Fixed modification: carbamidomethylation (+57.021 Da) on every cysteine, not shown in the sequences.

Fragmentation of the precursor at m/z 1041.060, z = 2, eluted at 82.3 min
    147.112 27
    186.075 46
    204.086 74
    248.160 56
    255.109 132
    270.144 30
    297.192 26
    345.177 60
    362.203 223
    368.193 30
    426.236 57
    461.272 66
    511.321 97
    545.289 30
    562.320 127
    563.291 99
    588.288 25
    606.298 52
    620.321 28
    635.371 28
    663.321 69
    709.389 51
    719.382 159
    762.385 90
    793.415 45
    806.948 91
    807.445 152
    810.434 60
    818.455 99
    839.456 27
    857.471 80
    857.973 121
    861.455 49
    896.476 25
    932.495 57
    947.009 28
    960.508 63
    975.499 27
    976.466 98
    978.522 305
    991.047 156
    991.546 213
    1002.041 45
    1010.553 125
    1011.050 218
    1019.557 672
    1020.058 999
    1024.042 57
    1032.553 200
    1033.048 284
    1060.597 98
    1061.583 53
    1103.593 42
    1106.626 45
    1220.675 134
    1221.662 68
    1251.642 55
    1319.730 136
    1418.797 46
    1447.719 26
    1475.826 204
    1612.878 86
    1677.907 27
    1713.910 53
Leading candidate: (carb)-GPGLTHGVVNKPATFTVNTK
Certainty: very high
Close rivals: -
Modified residues: carbamylation on the N-terminus | Elemental formula: C92H149N27O28 | Theoretical neutral mass: 2080.1065 Da | Source protein: Filamin-A (FLNA, P21333) | Measured neutral mass: 2080.105 Da
Peak annotations:
    147.112 27 "y1"
    186.075 46 "none"
    204.086 74 "none"
    248.160 56 "y2"
    255.109 132 "b3"
    270.144 30 "internal-PAT"
    297.192 26 "internal-KPA"
    345.177 60 "y3-NH3"
    362.203 223 "y3"
    368.193 30 "b4"
    426.236 57 "none"
    461.272 66 "y4"
    511.321 97 "none"
    545.289 30 "y5-NH3"
    562.320 127 "y5"
    563.291 99 "internal-PGLTHG"
    588.288 25 "b6-H2O"
    606.298 52 "b6"
    620.321 28 "none"
    635.371 28 "none"
    663.321 69 "b7"
    709.389 51 "y6"
    719.382 159 "none"
    762.385 90 "b8"
    793.415 45 "y7-NH3"
    806.948 91 "y15^2+"
    807.445 152 "y15^2+ isotope"
    810.434 60 "y7"
    818.455 99 "none"
    839.456 27 "none"
    857.471 80 "y16^2+"
    857.973 121 "y16^2+ isotope"
    861.455 49 "b9"
    896.476 25 "none"
    932.495 57 "none"
    947.009 28 "none"
    960.508 63 "y9-H2O"
    975.499 27 "b10"
    976.466 98 "none"
    978.522 305 "y9"
    991.047 156 "y19^2+"
    991.546 213 "y19^2+ isotope"
    1002.041 45 "none"
    1010.553 125 "none"
    1011.050 218 "none"
    1019.557 672 "none"
    1020.058 999 "none"
    1024.042 57 "none"
    1032.553 200 "p-NH3^2+"
    1033.048 284 "p-NH3^2+ isotope"
    1060.597 98 "none"
    1061.583 53 "none"
    1103.593 42 "b11"
    1106.626 45 "y10"
    1220.675 134 "none"
    1221.662 68 "none"
    1251.642 55 "none"
    1319.730 136 "y12"
    1418.797 46 "y13"
    1447.719 26 "none"
    1475.826 204 "y14"
    1612.878 86 "y15"
    1677.907 27 "none"
    1713.910 53 "none"

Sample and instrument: Organism of origin: Homo sapiens. Recorded for this sample: material: saphenous vein tissue; clinical group: normal saphenous vein; extract: 4 M guanidine hydrochloride extract. The data were collected using HCD fragmentation.